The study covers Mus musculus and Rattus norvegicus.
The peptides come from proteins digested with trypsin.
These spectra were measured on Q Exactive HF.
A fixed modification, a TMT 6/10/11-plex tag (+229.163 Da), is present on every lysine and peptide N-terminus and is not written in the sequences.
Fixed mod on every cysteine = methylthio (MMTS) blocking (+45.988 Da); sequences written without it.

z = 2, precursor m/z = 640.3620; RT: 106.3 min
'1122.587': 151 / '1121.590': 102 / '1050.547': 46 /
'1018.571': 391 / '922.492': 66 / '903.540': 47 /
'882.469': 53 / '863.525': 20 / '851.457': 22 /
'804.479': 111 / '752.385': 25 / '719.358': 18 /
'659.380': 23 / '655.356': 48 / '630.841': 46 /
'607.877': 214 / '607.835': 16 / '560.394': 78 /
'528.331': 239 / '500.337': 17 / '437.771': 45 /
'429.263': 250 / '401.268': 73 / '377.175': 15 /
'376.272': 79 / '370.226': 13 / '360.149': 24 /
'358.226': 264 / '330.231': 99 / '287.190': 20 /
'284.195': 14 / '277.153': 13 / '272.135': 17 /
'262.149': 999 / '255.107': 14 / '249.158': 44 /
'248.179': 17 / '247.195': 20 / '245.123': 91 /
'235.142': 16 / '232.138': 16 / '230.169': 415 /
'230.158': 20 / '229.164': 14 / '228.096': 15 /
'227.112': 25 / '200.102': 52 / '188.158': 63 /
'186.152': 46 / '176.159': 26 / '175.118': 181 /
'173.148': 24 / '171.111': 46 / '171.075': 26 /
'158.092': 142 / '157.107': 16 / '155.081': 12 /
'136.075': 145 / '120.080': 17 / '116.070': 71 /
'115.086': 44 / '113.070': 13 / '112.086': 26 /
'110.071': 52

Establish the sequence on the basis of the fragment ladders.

Neutral precursor mass: 1278.709 Da, from m/z 640.3620 at charge 2+.

From a start of water plus a proton (19.018), the y ions read from the C-terminal end:
y1 175.118: +156.100 = R
y2 262.149: +87.031 = S
y3 377.175: +115.026 = D
y ion 752.385: +375.210 = a gap of unknown composition
y ion 851.457: +99.072 = V
y ion 922.492: +71.035 = A
Difference between MH+ and the last y ion: 357.22 = Q with the terminal +229.16

The b ladder begins at 1.007 (a proton) and is read from the N-terminus:
b1 358.226: +357.219 = Q with the terminal +229.16
b2 429.263: +71.037 = A
b3 528.331: +99.068 = V
b5 804.479: +276.148 = perhaps L/I + Y (order unknown)
b6 903.540: +99.061 = V
b7 1018.571: +115.031 = D
Gap from the last b ion to MH+ - H2O: 243.14 = perhaps R + S (order unknown)

Together the steps give QAV<gap 276.148>VDSR, with each open stretch written as its mass.

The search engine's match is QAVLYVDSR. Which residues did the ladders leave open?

The gap of 276.148 is LY, calculated 276.147.
Whole peptide: calculated 1278.713 Da, measured 1278.709.

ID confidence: 99%
Peak annotations: {"112.086": "imm(R-NH3)", "136.075": "imm(Y)", "157.107": "y1-H2O+", "158.092": "y1-NH3+", "171.111": "int(AV)", "175.118": "y1+", "230.169": "intact tag", "245.123": "y2-NH3+", "249.158": "int(LY-CO)", "262.149": "y2+", "277.153": "int(LY)", "284.195": "int(AVL)", "330.231": "a1+", "358.226": "b1+", "360.149": "y3-NH3+", "377.175": "y3+", "401.268": "a2+", "429.263": "b2+", "500.337": "a3+", "528.331": "b3+", "752.385": "y6+", "804.479": "b5+", "851.457": "y7+", "903.540": "b6+", "922.492": "y8+", "1018.571": "b7+"}